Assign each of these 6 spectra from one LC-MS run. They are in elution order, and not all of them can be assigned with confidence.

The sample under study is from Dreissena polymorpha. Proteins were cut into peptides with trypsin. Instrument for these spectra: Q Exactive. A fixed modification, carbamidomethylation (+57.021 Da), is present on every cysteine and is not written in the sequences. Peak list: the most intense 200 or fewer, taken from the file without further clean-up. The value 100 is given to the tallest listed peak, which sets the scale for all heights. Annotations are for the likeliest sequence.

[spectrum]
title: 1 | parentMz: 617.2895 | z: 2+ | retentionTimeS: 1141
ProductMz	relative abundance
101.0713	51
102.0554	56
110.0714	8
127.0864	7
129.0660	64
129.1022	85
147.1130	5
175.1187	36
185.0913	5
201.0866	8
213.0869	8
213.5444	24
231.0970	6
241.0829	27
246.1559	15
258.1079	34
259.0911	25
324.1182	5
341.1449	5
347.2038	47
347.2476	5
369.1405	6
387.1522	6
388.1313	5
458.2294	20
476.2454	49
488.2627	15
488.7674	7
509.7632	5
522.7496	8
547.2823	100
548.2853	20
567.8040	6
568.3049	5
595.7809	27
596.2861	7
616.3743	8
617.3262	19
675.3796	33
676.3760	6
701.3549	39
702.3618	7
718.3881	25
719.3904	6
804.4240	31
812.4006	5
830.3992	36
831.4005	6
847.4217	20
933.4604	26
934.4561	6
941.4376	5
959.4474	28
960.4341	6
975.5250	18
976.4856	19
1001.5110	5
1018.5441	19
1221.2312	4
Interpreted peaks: [(101.0713, "a2"), (102.0554, "Imm-E"), (129.0660, "b2"), (175.1187, "y1"), (201.0866, "int AE"), (213.0869, "int ET-H2O"), (231.0970, "int ET"), (241.0829, "int EE-H2O"), (246.1559, "y2"), (258.1079, "b3"), (259.0911, "int EE"), (347.2038, "y3"), (369.1405, "b4-H2O"), (387.1522, "b4"), (476.2454, "y4"), (547.2823, "y5"), (548.2853, "y5 iso1"), (701.3549, "y6-NH3"), (702.3618, "y6-NH3 iso1"), (718.3881, "y6"), (719.3904, "y6 iso1"), (830.3992, "y7-NH3"), (831.4005, "y7-NH3 iso1"), (847.4217, "y7"), (959.4474, "y8-NH3")]
Best candidate: GAEEEK(carb)AETAR (confidence 90%)
Elemental formula: C48H80N16O22
Bonds covered: 9 of 10
Protein: CCT-beta (DPMN_052626, A0A9D4CLM0)

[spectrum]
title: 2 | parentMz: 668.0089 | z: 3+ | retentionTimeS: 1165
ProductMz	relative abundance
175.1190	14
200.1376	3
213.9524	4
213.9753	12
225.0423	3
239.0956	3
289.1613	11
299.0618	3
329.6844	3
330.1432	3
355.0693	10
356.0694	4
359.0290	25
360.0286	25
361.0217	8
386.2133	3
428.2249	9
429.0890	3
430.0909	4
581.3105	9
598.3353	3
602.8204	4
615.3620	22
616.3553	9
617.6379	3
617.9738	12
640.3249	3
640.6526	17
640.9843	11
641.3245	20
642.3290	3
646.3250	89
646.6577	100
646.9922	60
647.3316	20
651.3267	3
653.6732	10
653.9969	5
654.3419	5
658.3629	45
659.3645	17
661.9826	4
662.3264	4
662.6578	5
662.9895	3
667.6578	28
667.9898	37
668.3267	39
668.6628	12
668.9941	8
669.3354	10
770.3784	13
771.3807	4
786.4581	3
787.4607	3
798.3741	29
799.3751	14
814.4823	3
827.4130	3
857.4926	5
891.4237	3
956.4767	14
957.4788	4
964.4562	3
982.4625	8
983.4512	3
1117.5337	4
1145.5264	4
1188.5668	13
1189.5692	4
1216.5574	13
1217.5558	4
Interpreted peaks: [(175.1190, "y1"), (329.6844, "y5^2+"), (428.2249, "b4"), (602.8204, "y10^2+"), (651.3267, "b7-H2O"), (658.3629, "y5"), (659.3645, "y5 iso1"), (662.3264, "prec-NH3^3+"), (662.6578, "prec-NH3^3+ iso1"), (662.9895, "prec-NH3^3+ iso2"), (770.3784, "a8"), (771.3807, "a8 iso1"), (786.4581, "y6"), (798.3741, "b8"), (799.3751, "b8 iso1"), (857.4926, "y7"), (964.4562, "b10-H2O"), (982.4625, "b10"), (1117.5337, "a11"), (1145.5264, "b11"), (1188.5668, "a12"), (1189.5692, "a12 iso1"), (1216.5574, "b12"), (1217.5558, "b12 iso1")]
Best candidate: RSPSPGSEPSYAKPQK(carb)SR (confidence 35%)

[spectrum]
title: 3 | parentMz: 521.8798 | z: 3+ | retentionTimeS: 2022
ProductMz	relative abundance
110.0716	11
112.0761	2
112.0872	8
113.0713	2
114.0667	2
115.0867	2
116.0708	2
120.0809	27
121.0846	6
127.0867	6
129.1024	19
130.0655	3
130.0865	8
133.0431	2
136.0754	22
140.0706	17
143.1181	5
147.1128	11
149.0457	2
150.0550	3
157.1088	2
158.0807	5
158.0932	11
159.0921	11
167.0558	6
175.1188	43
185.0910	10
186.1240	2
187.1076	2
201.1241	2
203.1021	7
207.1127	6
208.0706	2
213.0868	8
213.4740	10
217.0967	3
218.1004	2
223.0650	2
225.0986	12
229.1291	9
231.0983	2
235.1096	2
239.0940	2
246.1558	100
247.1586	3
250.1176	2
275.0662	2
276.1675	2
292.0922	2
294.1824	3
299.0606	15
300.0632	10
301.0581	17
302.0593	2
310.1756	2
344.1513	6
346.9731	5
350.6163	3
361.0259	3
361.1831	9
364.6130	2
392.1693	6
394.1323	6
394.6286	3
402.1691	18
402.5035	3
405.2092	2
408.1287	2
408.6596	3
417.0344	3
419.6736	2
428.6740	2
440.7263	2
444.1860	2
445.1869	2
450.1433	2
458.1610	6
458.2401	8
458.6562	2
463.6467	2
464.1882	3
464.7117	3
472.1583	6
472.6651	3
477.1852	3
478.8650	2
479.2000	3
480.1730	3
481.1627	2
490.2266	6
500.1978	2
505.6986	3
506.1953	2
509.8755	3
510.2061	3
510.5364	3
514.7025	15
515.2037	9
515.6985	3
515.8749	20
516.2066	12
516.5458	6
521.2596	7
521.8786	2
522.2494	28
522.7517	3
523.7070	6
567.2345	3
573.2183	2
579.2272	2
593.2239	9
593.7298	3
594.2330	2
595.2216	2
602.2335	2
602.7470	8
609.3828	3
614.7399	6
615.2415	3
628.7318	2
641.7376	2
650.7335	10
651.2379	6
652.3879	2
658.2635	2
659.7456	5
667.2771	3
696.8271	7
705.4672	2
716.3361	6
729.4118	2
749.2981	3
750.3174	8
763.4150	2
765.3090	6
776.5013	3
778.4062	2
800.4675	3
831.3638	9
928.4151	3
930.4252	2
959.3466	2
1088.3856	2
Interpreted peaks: [(112.0872, "Imm-R-NH3"), (136.0754, "Imm-Y"), (157.1088, "y1-H2O"), (158.0932, "y1-NH3"), (175.1188, "y1"), (203.1021, "a2"), (213.0868, "b2-H2O"), (229.1291, "y2-NH3"), (231.0983, "b2"), (246.1558, "y2"), (247.1586, "y2 iso1"), (344.1513, "y3-NH3"), (361.1831, "y3"), (402.1691, "y10^3+"), (402.5035, "y10^3+ iso1"), (419.6736, "y7-H2O^2+"), (428.6740, "y7^2+"), (477.1852, "y8-NH3^2+"), (478.8650, "y12^3+"), (479.2000, "y12^3+ iso1"), (515.8749, "prec-H2O^3+"), (516.2066, "prec-H2O^3+ iso1"), (516.5458, "prec-H2O^3+ iso2"), (521.8786, "prec^3+"), (567.2345, "y9^2+"), (602.7470, "y10^2+"), (658.2635, "y11-H2O^2+"), (667.2771, "y11^2+")]
Best candidate: ETEAYNSQIEDAR plus a calcium ion in place of two protons (+37.947 Da), site not determined (confidence 90%)
Protein: Myosin motor domain-containing protein (DPMN_026642, A0A9D4RDQ0)

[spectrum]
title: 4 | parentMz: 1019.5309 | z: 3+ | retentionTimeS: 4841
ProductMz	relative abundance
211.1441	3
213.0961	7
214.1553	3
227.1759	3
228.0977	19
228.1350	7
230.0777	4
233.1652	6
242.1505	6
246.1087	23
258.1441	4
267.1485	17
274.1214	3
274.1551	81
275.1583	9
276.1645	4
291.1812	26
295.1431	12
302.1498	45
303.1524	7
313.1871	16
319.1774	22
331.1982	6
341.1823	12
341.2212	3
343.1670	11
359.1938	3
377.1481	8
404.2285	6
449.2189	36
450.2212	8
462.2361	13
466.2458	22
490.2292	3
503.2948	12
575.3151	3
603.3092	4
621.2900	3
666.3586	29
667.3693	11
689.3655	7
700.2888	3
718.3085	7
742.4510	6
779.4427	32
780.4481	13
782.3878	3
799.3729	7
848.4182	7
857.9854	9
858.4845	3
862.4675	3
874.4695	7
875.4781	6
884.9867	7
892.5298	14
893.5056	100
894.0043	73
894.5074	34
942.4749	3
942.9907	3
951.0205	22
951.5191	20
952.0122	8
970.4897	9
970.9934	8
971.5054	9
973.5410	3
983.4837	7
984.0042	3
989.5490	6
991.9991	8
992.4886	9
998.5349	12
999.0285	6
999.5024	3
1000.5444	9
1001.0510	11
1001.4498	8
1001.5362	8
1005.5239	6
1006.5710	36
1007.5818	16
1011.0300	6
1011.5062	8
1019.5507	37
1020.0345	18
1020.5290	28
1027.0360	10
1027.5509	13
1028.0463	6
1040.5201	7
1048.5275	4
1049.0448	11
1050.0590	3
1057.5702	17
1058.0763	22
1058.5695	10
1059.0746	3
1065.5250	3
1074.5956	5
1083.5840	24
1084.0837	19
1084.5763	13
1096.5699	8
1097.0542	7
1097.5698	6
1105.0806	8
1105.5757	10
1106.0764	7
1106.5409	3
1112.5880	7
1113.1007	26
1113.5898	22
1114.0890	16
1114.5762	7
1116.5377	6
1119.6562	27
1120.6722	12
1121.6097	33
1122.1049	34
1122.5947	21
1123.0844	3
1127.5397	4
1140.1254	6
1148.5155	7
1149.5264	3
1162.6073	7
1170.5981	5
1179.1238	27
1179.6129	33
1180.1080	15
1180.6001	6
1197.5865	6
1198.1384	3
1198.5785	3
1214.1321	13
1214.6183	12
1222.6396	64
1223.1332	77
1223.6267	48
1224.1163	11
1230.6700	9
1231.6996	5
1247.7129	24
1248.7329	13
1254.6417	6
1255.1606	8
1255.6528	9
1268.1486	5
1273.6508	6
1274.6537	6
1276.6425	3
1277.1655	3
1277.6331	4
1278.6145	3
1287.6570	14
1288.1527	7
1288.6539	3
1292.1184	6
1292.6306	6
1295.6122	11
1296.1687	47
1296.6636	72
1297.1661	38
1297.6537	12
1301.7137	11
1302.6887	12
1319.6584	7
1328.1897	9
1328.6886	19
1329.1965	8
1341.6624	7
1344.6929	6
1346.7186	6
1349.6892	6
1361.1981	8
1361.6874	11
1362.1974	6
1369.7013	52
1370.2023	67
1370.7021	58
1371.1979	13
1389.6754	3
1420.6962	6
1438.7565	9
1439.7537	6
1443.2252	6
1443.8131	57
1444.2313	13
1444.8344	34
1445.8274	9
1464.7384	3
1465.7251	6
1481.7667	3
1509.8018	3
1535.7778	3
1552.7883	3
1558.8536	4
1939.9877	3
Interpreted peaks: nothing assigned
Best candidate: no confident match

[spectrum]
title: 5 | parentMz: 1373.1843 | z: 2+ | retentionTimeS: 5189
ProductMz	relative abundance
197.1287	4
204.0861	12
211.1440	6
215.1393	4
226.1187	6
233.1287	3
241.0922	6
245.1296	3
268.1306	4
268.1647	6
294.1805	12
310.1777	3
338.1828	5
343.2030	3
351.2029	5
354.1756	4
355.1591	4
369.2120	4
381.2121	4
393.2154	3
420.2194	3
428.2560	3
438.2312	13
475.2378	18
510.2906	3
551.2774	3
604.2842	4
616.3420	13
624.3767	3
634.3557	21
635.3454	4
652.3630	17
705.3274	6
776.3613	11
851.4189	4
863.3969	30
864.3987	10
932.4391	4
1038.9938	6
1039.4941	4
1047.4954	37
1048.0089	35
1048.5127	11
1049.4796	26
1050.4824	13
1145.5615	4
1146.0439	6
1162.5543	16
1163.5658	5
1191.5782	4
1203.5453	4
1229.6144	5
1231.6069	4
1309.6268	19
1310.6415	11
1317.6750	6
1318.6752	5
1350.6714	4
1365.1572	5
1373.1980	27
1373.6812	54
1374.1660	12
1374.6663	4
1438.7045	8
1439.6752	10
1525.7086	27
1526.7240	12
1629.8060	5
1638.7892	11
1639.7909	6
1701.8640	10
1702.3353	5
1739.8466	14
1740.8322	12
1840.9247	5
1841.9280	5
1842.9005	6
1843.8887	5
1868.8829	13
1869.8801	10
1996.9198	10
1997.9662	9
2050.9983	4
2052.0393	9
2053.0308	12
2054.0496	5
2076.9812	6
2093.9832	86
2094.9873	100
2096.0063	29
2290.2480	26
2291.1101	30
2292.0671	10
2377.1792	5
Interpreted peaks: nothing assigned
Best candidate: unassigned

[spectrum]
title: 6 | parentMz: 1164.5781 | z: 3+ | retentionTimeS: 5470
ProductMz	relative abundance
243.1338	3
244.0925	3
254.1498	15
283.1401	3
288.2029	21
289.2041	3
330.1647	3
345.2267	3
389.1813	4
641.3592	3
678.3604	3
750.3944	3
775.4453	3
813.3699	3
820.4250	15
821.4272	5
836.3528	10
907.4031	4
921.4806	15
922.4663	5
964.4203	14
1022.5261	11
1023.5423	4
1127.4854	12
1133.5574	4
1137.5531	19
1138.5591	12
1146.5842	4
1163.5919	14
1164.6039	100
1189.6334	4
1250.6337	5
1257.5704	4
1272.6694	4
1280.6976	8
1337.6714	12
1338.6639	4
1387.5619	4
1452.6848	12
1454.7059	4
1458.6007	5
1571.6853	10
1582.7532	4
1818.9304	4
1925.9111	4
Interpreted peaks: [(345.2267, "y3"), (836.3528, "y7"), (907.4031, "y8"), (964.4203, "y9"), (1127.4854, "y10"), (1280.6976, "b13"), (1387.5619, "y12"), (1458.6007, "y13"), (1571.6853, "y14")]
Best candidate: ILGVHFIGSVAGELIN(deam)EAVLAMEYGASCEDVAR (confidence 75%) or ILGVHFIGSVAGELINEAVLAMEYGASCEDVAR with an M+1 precursor (confidence 10%)
Deamidation and a 13C precursor both add about 1 Da.
Protein: Dihydrolipoyl dehydrogenase (DPMN_117738, A0A9D4GJK4)